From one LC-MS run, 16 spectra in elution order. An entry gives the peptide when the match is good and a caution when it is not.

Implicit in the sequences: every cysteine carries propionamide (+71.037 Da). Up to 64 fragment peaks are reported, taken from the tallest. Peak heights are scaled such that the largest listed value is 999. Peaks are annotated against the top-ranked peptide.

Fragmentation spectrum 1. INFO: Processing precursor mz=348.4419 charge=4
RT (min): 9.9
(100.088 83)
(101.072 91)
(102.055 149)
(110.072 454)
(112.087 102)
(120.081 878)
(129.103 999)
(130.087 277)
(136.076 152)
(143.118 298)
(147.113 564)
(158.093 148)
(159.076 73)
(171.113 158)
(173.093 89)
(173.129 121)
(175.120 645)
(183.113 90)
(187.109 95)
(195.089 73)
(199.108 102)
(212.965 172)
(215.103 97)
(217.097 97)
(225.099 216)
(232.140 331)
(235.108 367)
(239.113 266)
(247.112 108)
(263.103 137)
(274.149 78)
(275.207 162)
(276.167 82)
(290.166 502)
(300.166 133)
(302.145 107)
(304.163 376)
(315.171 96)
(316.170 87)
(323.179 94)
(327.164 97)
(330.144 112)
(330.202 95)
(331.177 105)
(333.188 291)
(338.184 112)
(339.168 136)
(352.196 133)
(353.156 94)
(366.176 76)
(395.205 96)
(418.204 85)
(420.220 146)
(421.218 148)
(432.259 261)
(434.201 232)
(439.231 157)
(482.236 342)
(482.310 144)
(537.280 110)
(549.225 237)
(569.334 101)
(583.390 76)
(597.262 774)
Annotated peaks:
- Imm-Q, 101.072
- Imm-H, 110.072
- y1-18, 129.103
- y1-17, 130.087
- y1, 147.113
- y3-17(2+), 187.109
- b2, 239.113
- y2, 275.207
- y11(4+), 323.179
- b3, 352.196
- y7(2+), 420.220
- b4-18, 421.218
- b4, 439.231
Top candidate: THLSLSHQPDKK
Confidence in the match: 0.99
Next best: none
Precursor error: +1.5 ppm; Backbone bonds with an ion: 7 of 11; Measured neutral mass: 1389.738 Da

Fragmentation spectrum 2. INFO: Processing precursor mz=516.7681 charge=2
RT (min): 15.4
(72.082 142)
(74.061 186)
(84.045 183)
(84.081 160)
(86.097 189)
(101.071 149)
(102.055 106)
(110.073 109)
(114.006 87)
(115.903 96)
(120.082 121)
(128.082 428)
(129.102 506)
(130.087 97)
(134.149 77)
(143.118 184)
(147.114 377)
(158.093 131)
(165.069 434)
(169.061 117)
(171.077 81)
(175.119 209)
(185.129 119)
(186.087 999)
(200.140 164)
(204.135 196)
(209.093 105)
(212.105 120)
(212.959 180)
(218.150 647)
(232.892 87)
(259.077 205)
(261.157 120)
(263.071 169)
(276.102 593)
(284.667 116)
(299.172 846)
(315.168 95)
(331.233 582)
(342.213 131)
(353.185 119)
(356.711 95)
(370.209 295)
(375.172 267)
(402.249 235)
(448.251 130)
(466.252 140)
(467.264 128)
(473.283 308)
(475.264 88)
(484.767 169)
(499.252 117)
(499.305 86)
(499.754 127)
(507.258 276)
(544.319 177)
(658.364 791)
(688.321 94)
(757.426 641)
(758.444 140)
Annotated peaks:
- Imm-V, 72.082
- Imm-Q-17, 84.045
- Imm-Q, 101.071
- y1-17, 158.093
- y1, 175.119
- b2-64, 212.105
- b2-17, 259.077
- b2, 276.102
- int(AGAV), 299.172
- b3, 375.172
- y4, 402.249
- y5, 473.283
- p-64(2+), 484.767
- y6, 544.319
- y7, 658.364
- b7, 688.321
- y8, 757.426
Top candidate: M(+15.99)QVNAAGAVR
Confidence in the match: 0.99
Next best: none
Precursor error: +3.3 ppm; Backbone bonds with an ion: 7 of 9; Measured neutral mass: 1031.522 Da

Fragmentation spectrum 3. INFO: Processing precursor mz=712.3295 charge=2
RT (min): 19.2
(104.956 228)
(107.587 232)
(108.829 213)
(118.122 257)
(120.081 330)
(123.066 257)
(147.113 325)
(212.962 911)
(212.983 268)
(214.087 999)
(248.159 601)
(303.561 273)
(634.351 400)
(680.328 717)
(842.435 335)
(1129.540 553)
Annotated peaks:
- Imm-F, 120.081
- y1, 147.113
- y2, 248.159
- y6, 634.351
- p-64(2+), 680.328
- y8, 842.435
- y11, 1129.540
Top candidate: FM(+15.99)GTEAHGESITK
Confidence in the match: 0.90
Next best: none
Precursor error: -0.3 ppm; Backbone bonds with an ion: 5 of 12; Measured neutral mass: 1422.644 Da

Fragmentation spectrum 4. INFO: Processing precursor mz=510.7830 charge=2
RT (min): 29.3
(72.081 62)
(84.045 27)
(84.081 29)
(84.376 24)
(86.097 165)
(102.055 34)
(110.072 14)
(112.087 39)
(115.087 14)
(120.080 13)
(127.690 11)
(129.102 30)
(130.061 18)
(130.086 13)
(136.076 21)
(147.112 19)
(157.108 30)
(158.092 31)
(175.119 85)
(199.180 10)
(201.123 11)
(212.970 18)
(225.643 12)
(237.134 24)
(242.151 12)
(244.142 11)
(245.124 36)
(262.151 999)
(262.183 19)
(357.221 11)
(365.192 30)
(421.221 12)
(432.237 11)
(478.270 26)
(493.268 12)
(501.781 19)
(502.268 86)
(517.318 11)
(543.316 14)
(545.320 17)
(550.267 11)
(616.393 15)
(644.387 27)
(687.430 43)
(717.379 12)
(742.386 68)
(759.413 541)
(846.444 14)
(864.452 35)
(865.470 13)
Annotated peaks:
- Imm-V, 72.081
- Imm-Q-17, 84.045
- Imm-L/I, 86.097
- Imm-R-17, 112.087
- Imm-F, 120.080
- y1-18, 157.108
- y1-17, 158.092
- y1, 175.119
- int(QL), 242.151
- y2-18, 244.142
- y2-17, 245.124
- y2, 262.151
- b3, 432.237
- p-18(2+), 501.781
- p-17(2+), 502.268
- b4, 545.320
- a5, 616.393
- b5, 644.387
- b6-17, 742.386
- b6, 759.413
- b7, 846.444
- y7, 864.452
Top candidate: RFQLVDSR
Confidence in the match: 0.99
Next best: none
Precursor error: +0.2 ppm; Backbone bonds with an ion: 6 of 7; Measured neutral mass: 1019.551 Da

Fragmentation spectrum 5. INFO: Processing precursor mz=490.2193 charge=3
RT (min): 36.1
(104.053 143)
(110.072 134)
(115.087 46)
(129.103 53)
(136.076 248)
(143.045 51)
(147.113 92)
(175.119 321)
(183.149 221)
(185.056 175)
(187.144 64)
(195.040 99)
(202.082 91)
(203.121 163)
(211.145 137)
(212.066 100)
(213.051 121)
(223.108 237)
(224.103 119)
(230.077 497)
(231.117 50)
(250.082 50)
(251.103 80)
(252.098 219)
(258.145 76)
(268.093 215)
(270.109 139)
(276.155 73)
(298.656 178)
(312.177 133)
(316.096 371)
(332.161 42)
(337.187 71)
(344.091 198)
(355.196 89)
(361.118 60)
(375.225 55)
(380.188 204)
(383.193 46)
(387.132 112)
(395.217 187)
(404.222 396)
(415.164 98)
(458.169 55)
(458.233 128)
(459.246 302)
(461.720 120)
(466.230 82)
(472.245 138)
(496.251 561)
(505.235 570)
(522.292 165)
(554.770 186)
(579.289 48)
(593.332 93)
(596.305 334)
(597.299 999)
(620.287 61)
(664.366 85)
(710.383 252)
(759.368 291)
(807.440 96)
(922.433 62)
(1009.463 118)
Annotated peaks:
- Imm-M, 104.053
- Imm-H, 110.072
- Imm-Y, 136.076
- y1, 175.119
- a2, 202.082
- int(MV-28), 203.121
- b2-18, 212.066
- b2-17, 213.051
- int(SY-28), 223.108
- b2, 230.077
- int(MV), 231.117
- int(SY), 251.103
- y4(2+), 298.656
- y2, 312.177
- b3-17, 344.091
- b3, 361.118
- y5(2+), 380.188
- y3, 459.246
- y6(2+), 461.720
- y7(2+), 505.235
- y8(2+), 554.770
- y4, 596.305
- y9(2+), 620.287
- y5, 759.368
- y6, 922.433
- y7, 1009.463
Top candidate: DNMVSYYHFHR
Confidence in the match: 0.99
Next best: none
Precursor error: +0.5 ppm; Backbone bonds with an ion: 9 of 10; Measured neutral mass: 1467.636 Da
Looks chimeric with: DGPLTGTYR (2+, m/z 490.25): b3 270.109, b4 383.193, y4 496.251, y5 597.299, y6 710.383, y7 807.440

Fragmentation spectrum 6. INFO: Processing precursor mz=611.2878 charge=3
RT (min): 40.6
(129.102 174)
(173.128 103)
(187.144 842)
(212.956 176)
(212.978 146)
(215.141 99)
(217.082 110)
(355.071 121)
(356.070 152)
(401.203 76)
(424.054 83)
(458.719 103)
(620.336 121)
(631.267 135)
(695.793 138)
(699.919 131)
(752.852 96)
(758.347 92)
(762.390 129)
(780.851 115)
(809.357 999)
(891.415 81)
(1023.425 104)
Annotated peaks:
- a2, 187.144
- b2, 215.141
- y6(2+), 401.203
- y7(2+), 458.719
- y5-18, 620.336
- y10(2+), 631.267
- y11(2+), 695.793
- y13(2+), 780.851
- y14(2+), 809.357
Top candidate: TLGGLETEDDYSYRGR
Confidence in the match: 0.90
Next best: none
Precursor error: +1.7 ppm; Backbone bonds with an ion: 6 of 15; Measured neutral mass: 1830.842 Da

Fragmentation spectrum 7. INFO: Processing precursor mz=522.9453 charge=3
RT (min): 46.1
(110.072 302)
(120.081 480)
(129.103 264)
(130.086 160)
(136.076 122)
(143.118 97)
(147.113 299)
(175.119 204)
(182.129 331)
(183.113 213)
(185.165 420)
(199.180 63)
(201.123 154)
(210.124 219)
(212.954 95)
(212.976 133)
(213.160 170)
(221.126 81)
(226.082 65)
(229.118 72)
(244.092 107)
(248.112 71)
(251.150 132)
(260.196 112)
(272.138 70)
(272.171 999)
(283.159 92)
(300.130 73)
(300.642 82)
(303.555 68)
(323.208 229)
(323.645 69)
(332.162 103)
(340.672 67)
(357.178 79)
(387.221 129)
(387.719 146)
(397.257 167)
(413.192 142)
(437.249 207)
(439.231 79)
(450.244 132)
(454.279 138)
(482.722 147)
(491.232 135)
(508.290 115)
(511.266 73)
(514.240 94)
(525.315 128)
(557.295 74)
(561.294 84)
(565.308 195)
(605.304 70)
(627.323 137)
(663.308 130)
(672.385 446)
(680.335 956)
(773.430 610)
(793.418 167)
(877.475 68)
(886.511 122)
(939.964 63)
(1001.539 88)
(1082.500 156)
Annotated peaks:
- Imm-H, 110.072
- Imm-F, 120.081
- y1-18, 129.103
- y1-17, 130.086
- y1, 147.113
- a2, 183.113
- y2, 260.196
- int(QDL), 357.178
- y6(2+), 387.221
- y3, 397.257
- int(FQH), 413.192
- y4-17, 508.290
- int(TFQH), 514.240
- y4, 525.315
- y9(2+), 565.308
- b6-18, 663.308
- y5, 672.385
- y6, 773.430
- y7, 886.511
- y8, 1001.539
Top candidate: (-17.03)-QVLNQDLTFQHIK
Confidence in the match: 0.99
Next best: none
Precursor error: -3.9 ppm; Backbone bonds with an ion: 9 of 12; Measured neutral mass: 1565.814 Da

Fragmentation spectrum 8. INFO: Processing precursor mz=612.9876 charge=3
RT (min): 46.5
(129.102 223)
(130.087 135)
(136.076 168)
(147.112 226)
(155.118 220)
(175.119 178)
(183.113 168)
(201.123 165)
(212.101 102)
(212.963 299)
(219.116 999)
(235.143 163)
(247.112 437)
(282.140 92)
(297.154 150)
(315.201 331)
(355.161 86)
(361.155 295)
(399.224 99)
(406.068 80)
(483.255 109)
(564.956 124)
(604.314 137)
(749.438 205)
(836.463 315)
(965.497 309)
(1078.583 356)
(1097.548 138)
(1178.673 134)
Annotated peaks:
- y1-18, 129.102
- y1-17, 130.087
- y1, 147.112
- b2-64, 183.113
- y2-17, 201.123
- int(NP), 212.101
- a2, 219.116
- b2, 247.112
- b3-64, 297.154
- y3, 315.201
- b3, 361.155
- int(PTTV), 399.224
- y9(2+), 483.255
- y7, 749.438
- y8, 836.463
- y9, 965.497
- y10, 1078.583
Top candidate: M(+15.99)VNPTTVLESPHSLPAK
Confidence in the match: 0.99
Next best: none
Precursor error: -2.3 ppm; Backbone bonds with an ion: 8 of 16; Measured neutral mass: 1835.941 Da

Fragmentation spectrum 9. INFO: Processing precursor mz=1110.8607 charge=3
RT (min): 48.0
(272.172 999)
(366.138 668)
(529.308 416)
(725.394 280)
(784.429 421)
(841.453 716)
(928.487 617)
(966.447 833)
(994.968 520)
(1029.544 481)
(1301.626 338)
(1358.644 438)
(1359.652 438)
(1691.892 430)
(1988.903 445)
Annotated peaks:
- y2, 272.172
- y5, 529.308
- b7, 725.394
- y8, 784.429
- y9, 841.453
- y10, 928.487
- y23(2+), 966.447
- y24(2+), 994.968
- y11, 1029.544
- y15, 1301.626
- y16, 1358.644
- y16 isotope, 1359.652
- y24, 1988.903
Top candidate: (+42.01)-AASKPVEAAM(+15.99)VSAAGPGSGSGMGGGSATSGPGTGSLPR
Confidence in the match: 0.90
Next best: none
Precursor error: -0.4 ppm; Backbone bonds with an ion: 11 of 37; Measured neutral mass: 3329.560 Da

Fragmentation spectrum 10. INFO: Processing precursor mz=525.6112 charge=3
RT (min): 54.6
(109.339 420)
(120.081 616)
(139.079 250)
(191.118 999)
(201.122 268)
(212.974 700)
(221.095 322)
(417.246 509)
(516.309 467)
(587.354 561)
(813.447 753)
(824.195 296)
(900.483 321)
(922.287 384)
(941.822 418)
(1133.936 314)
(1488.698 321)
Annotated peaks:
- Imm-F, 120.081
- a2, 191.118
- y3, 417.246
- y4, 516.309
- y5, 587.354
- y7, 813.447
- y8, 900.483
Top candidate: AFSGLAQSPEAVELR
Confidence in the match: 0.90
Next best: none
Precursor error: +1.1 ppm; Backbone bonds with an ion: 5 of 14; Measured neutral mass: 1573.812 Da

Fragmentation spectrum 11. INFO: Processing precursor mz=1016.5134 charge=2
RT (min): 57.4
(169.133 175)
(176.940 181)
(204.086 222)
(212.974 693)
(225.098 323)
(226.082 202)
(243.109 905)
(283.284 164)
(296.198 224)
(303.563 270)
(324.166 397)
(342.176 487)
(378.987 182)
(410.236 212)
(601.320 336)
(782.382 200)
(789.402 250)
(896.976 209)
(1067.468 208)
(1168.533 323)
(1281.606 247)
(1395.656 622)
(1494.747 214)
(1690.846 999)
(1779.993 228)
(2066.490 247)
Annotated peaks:
- b2-18, 225.098
- b2-17, 226.082
- b2, 243.109
- int(VPV), 296.198
- b3-18, 324.166
- b3, 342.176
- int(NVPV), 410.236
- y5, 601.320
- y7, 789.402
- y10, 1168.533
- y11, 1281.606
- y12, 1395.656
- y13, 1494.747
- y15, 1690.846
Top candidate: QNVPVVNITYDSTPEEVK
Confidence in the match: 0.90
Next best: none
Precursor error: -1.9 ppm; Backbone bonds with an ion: 8 of 17; Measured neutral mass: 2031.012 Da

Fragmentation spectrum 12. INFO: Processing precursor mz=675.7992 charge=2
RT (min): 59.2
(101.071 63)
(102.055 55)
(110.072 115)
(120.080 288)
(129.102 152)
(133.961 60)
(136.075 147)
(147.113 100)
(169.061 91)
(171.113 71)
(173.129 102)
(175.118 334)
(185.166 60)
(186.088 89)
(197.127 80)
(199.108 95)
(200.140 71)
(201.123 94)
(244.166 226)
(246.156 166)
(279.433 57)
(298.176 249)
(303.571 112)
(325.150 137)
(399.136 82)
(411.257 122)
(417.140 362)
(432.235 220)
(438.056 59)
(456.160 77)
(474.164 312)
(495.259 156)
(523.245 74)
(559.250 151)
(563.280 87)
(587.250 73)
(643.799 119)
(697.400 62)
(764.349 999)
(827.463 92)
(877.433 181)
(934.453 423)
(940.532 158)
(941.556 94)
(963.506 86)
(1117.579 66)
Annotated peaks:
- Imm-Q, 101.071
- int(GI), 171.113
- int(IS-28), 173.129
- y1, 175.118
- int(IS), 201.123
- y2, 246.156
- b4-18, 399.136
- b4, 417.140
- y3, 432.235
- b5, 474.164
- a6, 559.250
- y4, 563.280
- b6, 587.250
- p-64(2+), 643.799
- y6, 764.349
- y7, 877.433
- y8, 934.453
Top candidate: (-17.03)-QTGM(+15.99)GISNMWAR
Confidence in the match: 0.99
Next best: none
Precursor error: -1.3 ppm; Backbone bonds with an ion: 7 of 11; Measured neutral mass: 1349.584 Da

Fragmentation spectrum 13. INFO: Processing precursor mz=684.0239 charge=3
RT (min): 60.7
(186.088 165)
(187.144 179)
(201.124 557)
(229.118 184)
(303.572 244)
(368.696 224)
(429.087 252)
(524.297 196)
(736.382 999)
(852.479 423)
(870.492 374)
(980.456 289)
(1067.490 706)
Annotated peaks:
- a2, 201.124
- b2, 229.118
- y6(2+), 368.696
- y6, 736.382
- b8-18, 852.479
- b8, 870.492
- y8, 980.456
- y9, 1067.490
Top candidate: DLTKPTITISDEPDTLYK
Confidence in the match: 0.90
Next best: none
Precursor error: -0.9 ppm; Backbone bonds with an ion: 5 of 17; Measured neutral mass: 2049.050 Da

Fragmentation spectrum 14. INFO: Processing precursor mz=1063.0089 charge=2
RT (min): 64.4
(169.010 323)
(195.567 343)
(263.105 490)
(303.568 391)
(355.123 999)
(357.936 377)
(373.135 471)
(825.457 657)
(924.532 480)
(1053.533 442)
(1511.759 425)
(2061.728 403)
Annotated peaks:
- b3-18, 355.123
- b3, 373.135
- y7, 825.457
- y8, 924.532
- y13, 1511.759
Top candidate: EENLQENSQEVGTYMLLK
Confidence in the match: 0.60
Next best: none
Measured neutral mass: 2124.003 Da

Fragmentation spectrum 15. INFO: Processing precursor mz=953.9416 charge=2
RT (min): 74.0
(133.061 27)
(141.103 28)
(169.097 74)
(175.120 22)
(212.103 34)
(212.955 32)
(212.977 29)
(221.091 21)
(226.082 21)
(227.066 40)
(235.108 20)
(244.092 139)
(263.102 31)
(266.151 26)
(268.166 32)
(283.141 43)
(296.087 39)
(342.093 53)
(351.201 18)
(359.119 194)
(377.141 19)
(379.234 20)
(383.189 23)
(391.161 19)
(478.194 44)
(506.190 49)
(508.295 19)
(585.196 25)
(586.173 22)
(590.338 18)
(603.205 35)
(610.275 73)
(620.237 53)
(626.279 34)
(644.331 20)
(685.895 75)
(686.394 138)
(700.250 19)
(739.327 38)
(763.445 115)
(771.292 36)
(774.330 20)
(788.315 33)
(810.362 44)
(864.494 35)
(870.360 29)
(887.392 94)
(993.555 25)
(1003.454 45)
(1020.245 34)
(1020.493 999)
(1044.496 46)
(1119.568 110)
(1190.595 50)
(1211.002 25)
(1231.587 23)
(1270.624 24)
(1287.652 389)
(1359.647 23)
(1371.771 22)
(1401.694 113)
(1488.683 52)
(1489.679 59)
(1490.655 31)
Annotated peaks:
- int(PA-28), 141.103
- int(PA), 169.097
- y1, 175.120
- int(NP), 212.103
- b2-18, 226.082
- b2-17, 227.066
- int(DF-28), 235.108
- b2, 244.092
- int(DF), 263.102
- int(PAV), 268.166
- int(NPA), 283.141
- b3-17, 342.093
- b3, 359.119
- int(QDF), 391.161
- a4, 478.194
- b4, 506.190
- b5-17, 603.205
- y4, 610.275
- b5, 620.237
- y11(2+), 644.331
- b6-17, 700.250
- y5, 739.327
- b7-17, 771.292
- b7, 788.315
- y6, 810.362
- b8-17, 870.360
- b8, 887.392
- y8-17, 1003.454
- y8, 1020.493
- y9, 1119.568
- y10, 1190.595
- y11-17, 1270.624
- y11, 1287.652
- y12, 1401.694
Top candidate: DQDFNPAVPLAENFCR
Confidence in the match: 0.99
Next best: none
Precursor error: +0.4 ppm; Backbone bonds with an ion: 11 of 15; Measured neutral mass: 1905.869 Da

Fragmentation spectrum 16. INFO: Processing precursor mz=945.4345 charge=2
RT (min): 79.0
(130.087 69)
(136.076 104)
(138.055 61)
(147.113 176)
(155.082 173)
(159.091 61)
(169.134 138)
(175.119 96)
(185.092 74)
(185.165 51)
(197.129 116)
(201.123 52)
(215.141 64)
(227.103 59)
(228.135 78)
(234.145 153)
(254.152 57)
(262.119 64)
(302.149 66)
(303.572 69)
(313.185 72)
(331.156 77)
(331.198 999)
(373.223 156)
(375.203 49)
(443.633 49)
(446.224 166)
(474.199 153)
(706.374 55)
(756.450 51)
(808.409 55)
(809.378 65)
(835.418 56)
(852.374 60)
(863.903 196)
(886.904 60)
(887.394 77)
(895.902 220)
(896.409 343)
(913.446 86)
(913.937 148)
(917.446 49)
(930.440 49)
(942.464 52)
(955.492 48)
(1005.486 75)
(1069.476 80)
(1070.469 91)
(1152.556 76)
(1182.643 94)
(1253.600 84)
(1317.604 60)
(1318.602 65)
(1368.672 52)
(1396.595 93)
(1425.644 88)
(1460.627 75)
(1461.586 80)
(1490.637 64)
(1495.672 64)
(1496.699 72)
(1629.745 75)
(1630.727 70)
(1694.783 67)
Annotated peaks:
- y1-17, 130.087
- y1, 147.113
- a2, 169.134
- b2, 197.129
- y2, 234.145
- b3, 254.152
- int(GFG), 262.119
- int(PGF), 302.149
- y3-18, 313.185
- y3, 331.198
- y4, 446.224
- int(PGFGD), 474.199
- y6, 706.374
- y7, 835.418
- y16-64(2+), 863.903
- y16-17(2+), 887.394
- y16(2+), 895.902
- y16(2+) isotope, 896.409
- y9-64, 1005.486
- y10-64, 1152.556
- y11-64, 1253.600
- y11, 1317.604
- y11 isotope, 1318.602
- b14-64, 1495.672
- y15-64, 1629.745
Top candidate: VPGFGDTFSM(+15.99)EFLDPSK
Confidence in the match: 0.99
Next best: none
Precursor error: -0.5 ppm; Backbone bonds with an ion: 10 of 16; Measured neutral mass: 1888.854 Da

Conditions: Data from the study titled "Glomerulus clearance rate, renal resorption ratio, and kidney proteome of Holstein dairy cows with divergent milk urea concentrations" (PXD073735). The sample was prepared from Bos taurus. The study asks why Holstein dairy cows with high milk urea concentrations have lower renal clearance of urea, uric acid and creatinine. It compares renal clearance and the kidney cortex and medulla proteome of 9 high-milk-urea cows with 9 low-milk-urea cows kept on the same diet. For digestion, trypsin was used. Which instrument? Q Exactive HF.